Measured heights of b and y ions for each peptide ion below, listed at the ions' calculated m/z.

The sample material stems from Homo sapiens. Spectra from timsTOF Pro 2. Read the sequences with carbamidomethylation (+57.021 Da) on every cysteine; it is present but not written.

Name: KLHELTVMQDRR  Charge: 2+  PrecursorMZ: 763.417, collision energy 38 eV
{331.220, 100} [y2]
{379.245, 27} [b3]
{446.247, 29} [y3]
{508.288, 18} [b4]
{574.306, 62} [y4]
{621.372, 40} [b5]
{705.346, 70} [y5]
{804.414, 26} [y6]
{952.528, 60} [b8]
{1018.546, 19} [y8]
{1195.614, 69} [b10]
{1351.715, 13} [b11]

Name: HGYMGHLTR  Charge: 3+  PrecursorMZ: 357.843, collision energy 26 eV
{195.088, 40} [b2]
{263.658, 69} [y4++]
{276.167, 36} [y2]
{292.169, 100} [y5++]
{358.151, 86} [b3]
{389.251, 79} [y3]
{546.213, 55} [b5]
{583.331, 32} [y5]
{714.372, 67} [y6]

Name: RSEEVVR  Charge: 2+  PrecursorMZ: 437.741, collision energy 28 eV
{274.187, 44} [y2]
{373.183, 6} [b3]
{373.256, 58} [y3]
{502.226, 67} [b4]
{502.298, 31} [y4]
{601.294, 100} [b5]
{631.341, 27} [y5]
{700.362, 39} [b6]
{718.373, 35} [y6]

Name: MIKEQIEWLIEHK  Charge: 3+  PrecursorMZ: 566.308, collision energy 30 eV
{245.132, 52} [b2]
{284.172, 44} [y2]
{373.227, 100} [b3]
{413.214, 9} [y3]
{502.269, 12} [b4]
{526.298, 39} [y4]
{630.328, 27} [b5]
{639.382, 10} [y5]
{743.412, 28} [b6]
{825.462, 66} [y6]
{872.455, 19} [b7]
{954.504, 40} [y7]
{1067.588, 43} [y8]
{1195.647, 20} [y9]
{1324.690, 25} [y10]

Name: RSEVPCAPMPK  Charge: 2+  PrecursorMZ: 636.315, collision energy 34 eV
{244.166, 39} [y2]
{472.251, 36} [b4]
{472.259, 51} [y4]
{543.296, 30} [y5]
{703.327, 100} [y6]
{729.335, 35} [b6]
{800.372, 13} [b7]
{800.379, 18} [y7]
{899.448, 31} [y8]
{1028.465, 86} [b9]
{1028.490, 14} [y9]
{1125.518, 34} [b10]

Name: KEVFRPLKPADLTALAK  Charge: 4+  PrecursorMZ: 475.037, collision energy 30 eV
{331.234, 16} [y3]
{402.271, 71} [y4]
{503.319, 77} [y5]
{660.383, 18} [b5]
{748.435, 18} [b13++]
{802.467, 100} [y8]

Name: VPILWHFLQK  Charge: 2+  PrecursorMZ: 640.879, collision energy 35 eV
{275.171, 56} [y2]
{310.213, 64} [b3]
{535.324, 52} [y4]
{672.383, 49} [y5]
{893.503, 16} [b7]
{971.546, 100} [y7]
{1084.630, 16} [y8]

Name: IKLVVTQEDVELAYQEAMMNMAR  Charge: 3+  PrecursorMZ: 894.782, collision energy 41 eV
{412.682, 56} [y7++]
{454.339, 35} [b4]
{477.204, 43} [y8++]
{491.239, 45} [y4]
{541.233, 81} [y9++]
{553.407, 33} [b5]
{622.280, 49} [y5]
{622.765, 52} [y10++]
{753.320, 100} [y6]
{782.513, 24} [b7]
{824.358, 11} [y7]
{911.556, 59} [b8]
{929.993, 26} [b16++]
{953.400, 23} [y8]
{1026.583, 13} [b9]
{1065.469, 13} [y18++]
{1081.459, 34} [y9]
{1244.522, 20} [y10]
{1254.694, 47} [b11]
{1315.559, 27} [y11]
{1438.815, 50} [b13]

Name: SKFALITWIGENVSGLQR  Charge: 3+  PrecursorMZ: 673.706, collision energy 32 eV
{216.134, 8} [b2]
{303.178, 6} [y2]
{330.195, 4} [y6++]
{363.203, 4} [b3]
{387.217, 1} [y7++]
{416.262, 9} [y3]
{434.240, 10} [b4]
{473.283, 19} [y4]
{474.271, 11} [b8++]
{480.249, 5} [y9++]
{536.791, 2} [y10++]
{547.324, 13} [b5]
{560.315, 100} [y5]
{623.845, 2} [b11++]
{629.831, 10} [y11++]
{659.383, 24} [y6]
{660.408, 18} [b6]
{680.354, 8} [y12++]
{680.867, 4} [b12++]
{730.401, 1} [b13++]
{761.456, 12} [b7]
{773.426, 19} [y7]
{773.917, 5} [b14++]
{858.970, 5} [b16++]
{902.469, 7} [y8]
{902.491, 5} [y16++]
{947.535, 15} [b8]
{959.490, 26} [y9]
{1060.619, 3} [b9]
{1072.575, 10} [y10]
{1117.641, 3} [b10]
{1246.683, 5} [b11]
{1258.654, 5} [y11]
{1359.702, 3} [y12]
{1360.726, 7} [b12]
{1472.786, 1} [y13]

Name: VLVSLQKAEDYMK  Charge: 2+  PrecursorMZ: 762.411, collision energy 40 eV
{213.160, 100} [b2]
{441.217, 64} [y3]
{556.244, 37} [y4]
{756.323, 34} [y6]
{1012.477, 16} [y8]
{1125.561, 52} [y9]
{1212.593, 45} [y10]
{1311.661, 44} [y11]